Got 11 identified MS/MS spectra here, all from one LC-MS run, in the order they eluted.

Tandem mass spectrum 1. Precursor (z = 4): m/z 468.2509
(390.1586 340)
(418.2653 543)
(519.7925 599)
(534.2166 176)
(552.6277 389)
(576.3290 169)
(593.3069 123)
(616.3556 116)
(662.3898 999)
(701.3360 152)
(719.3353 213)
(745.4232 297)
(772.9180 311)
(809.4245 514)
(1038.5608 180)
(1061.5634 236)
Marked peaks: y4 418.27 | y9²⁺ 519.79 | PYEGS internal 534.22 | y10²⁺ 576.33 | y6 662.39 | b7-H2O 701.34 | b7 719.34 | y7-CH4SO 745.42 | y7 809.42 | y9 1038.56 | b10 1061.56
Best match: GKPYEGSITKM[Oxidation]PFVATK
How sure: 90%
Competing matches: none found
Explained intensity: 76% | Residues the ladder does not order: G1-S7, T9-K10, P12-F13, V14-K17

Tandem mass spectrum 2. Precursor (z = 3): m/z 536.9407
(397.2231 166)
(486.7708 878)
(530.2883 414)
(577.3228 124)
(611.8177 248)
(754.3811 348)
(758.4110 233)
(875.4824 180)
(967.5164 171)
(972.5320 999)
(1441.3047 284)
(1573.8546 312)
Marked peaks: PGNK internal 397.22 | y9²⁺ 486.77 | y10²⁺ 530.29 | y11²⁺ 611.82 | y14²⁺ 754.38 | y8 875.48 | y9 972.53
Best match: TGDIYSPGNKLVGC[Carbamidomethyl]K
How sure: 90%
Competing matches: none found
Explained intensity: 74% | Residues the ladder does not order: G2-I4, G8-K15

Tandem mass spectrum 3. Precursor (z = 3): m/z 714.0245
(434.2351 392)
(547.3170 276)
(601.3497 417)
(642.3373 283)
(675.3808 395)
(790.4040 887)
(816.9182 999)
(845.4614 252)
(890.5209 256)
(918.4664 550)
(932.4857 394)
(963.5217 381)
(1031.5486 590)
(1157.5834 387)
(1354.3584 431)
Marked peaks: y4 434.24 | y5 547.32 | y6 675.38 | y7 790.40 | y14²⁺ 816.92 | y8 918.47 | y9 1031.55
Best match: DTYKTEQDKLQDQISTAR
How sure: 90%
Competing matches: none found
Explained intensity: 59% | Residues the ladder does not order: D1-K4, T5-K9, S15-R18

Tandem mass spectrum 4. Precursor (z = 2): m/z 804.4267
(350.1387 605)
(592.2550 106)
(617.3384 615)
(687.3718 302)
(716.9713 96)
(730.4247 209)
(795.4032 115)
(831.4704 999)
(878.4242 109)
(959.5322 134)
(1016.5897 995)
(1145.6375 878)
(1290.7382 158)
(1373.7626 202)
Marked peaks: b3 350.14 | b5 592.26 | y7 617.34 | y14²⁺ 687.37 | y8 730.42 | p-H2O²⁺ 795.40 | y9 831.47 | b8 878.42 | y11 1016.59 | y12 1145.64 | y14 1373.76
Best match: AYDLEGKTIGTVGAGR
How sure: 90%
Competing matches: none found
Explained intensity: 93% | Residues the ladder does not order: A1-Y2, G6-K7, G10-R16

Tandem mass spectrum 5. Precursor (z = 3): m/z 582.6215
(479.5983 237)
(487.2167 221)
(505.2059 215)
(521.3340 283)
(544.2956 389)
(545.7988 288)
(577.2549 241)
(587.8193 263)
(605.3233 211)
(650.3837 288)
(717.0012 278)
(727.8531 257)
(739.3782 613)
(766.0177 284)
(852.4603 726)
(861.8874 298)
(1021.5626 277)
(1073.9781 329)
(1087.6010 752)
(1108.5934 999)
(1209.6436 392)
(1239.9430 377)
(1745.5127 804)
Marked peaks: y9-H2O²⁺ 545.80 | y10²⁺ 605.32 | y5 650.38 | y8 1021.56 | y9 1108.59 | y10 1209.64
Best match: GYAMNTSEELEFVKK
How sure: 90%
Competing matches: none found
Explained intensity: 27% | Residues the ladder does not order: G1-N5, E8-L10, E11-K15

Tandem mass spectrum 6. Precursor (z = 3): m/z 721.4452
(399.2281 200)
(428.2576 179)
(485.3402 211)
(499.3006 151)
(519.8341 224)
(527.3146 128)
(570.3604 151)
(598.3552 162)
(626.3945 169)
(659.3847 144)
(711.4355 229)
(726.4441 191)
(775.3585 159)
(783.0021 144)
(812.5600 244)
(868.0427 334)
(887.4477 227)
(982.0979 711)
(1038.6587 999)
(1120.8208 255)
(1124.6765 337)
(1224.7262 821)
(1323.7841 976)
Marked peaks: DLAV internal 399.23 | b4 428.26 | y4 485.34 | y9²⁺ 519.83 | b10²⁺ 527.31 | a6 570.36 | b6 598.36 | b7 711.44 | y13²⁺ 726.44 | y14²⁺ 783.00 | y7 812.56 | y16²⁺ 868.04 | y18²⁺ 982.10 | y9 1038.66 | b11 1124.68 | y11 1224.73 | y12 1323.78
Best match: AKDLAVLKVDAPETLLKPIK
How sure: 99%
Competing matches: none found
Explained intensity: 85% | Residues the ladder does not order: A1-K2, D3-L4, A5-V6, P12-E13, T14-L16, K17-K20

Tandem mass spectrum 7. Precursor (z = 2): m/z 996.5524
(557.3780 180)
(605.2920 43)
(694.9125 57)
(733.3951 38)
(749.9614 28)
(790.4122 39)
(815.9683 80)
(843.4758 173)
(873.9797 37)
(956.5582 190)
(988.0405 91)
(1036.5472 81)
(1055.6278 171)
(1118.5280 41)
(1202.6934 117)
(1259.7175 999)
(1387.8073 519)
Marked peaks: y5 557.38 | b5 605.29 | b6 733.40 | b7 790.41 | y15²⁺ 815.97 | y8 843.48 | y9 956.56 | p-NH3²⁺ 988.04 | b9 1036.55 | y10 1055.63 | y11 1202.69 | y12 1259.72 | y13 1387.81
Best match: FVDDKKGFVLGNDGVLLR
How sure: 90%
Competing matches: none found
Explained intensity: 94% | Residues the ladder does not order: F1-D3, D4-K5, G11-D13, G14-R18

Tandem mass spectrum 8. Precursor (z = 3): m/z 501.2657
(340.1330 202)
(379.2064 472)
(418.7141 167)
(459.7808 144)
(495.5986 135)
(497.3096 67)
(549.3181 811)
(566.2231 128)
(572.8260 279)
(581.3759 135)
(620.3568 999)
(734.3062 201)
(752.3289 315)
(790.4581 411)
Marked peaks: y3 379.21 | y9²⁺ 459.78 | y5 549.32 | b5-H2O 566.22 | y11²⁺ 572.83 | y6 620.36 | b7-NH3 752.33 | y8 790.46
Best match: QNDPEKGIAGLFGR
How sure: 90%
Competing matches: none found
Explained intensity: 80% | Residues the ladder does not order: Q1-D3, P4-E5, G7-I8, G10-L11, F12-R14

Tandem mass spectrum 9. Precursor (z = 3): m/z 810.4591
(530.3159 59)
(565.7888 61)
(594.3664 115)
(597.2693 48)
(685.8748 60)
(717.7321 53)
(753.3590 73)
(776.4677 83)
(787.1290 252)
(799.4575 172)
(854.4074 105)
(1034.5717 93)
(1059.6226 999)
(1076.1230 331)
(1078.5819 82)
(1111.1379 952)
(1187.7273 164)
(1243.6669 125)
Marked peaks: y10²⁺ 530.32 | y11²⁺ 594.37 | b6 597.27 | b13²⁺ 685.87 | b8 753.36 | y7 776.47 | b9 854.41 | y10 1059.62 | y21²⁺ 1111.14 | y11 1187.73
Best match: AHASTEGVTKFLKPSVAGFLLQK
How sure: 90%
Competing matches: none found
Explained intensity: 69% | Residues the ladder does not order: A1-H2, A3-E6, G7-V8, K10-L12, P14-V16, A17-K23

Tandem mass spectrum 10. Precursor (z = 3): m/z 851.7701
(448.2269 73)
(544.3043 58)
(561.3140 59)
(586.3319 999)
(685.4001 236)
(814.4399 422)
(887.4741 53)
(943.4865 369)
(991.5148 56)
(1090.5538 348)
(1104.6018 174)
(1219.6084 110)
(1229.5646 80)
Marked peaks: b5 448.23 | b6 561.31 | y5 586.33 | y6 685.40 | y7 814.44 | y8 943.49 | b11 991.51 | y9 1090.55 | b12 1104.60 | y10 1219.61
Best match: GGGLYLSKGTGITEEFEEVPVQSR
How sure: 90%
Competing matches: none found
Explained intensity: 94% | Residues the ladder does not order: G1-Y5, S7-G11, T13-E14, P20-R24

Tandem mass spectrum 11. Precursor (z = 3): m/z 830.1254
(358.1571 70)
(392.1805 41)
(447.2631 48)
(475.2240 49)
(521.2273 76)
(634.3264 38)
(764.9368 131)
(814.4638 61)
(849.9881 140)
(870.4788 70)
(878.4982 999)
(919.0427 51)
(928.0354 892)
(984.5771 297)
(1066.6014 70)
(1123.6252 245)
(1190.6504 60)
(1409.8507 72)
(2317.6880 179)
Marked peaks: b3 358.16 | LDY internal 392.18 | y5 447.26 | b4 521.23 | y15²⁺ 764.94 | y16²⁺ 814.46 | y17²⁺ 849.99 | y18²⁺ 878.50 | y19²⁺ 928.04 | y20²⁺ 984.58 | y22²⁺ 1123.63
Best match: ELDYLVGAVSNPKRPFAAIVGGSK
How sure: 90%
Competing matches: none found
Explained intensity: 84% | Residues the ladder does not order: E1-L2, S10-I19, V20-K24

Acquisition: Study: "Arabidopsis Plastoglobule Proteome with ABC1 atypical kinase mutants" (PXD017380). Species sampled: Arabidopsis thaliana. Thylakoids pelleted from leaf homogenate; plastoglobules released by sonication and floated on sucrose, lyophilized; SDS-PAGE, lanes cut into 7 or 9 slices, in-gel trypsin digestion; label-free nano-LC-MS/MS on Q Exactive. Recorded for this sample: strain: Col-0; time: 2.5 weeks growth; medium: soil, 16 hour photoperiod. Proteins were cut into peptides with trypsin. Measured on Q Exactive.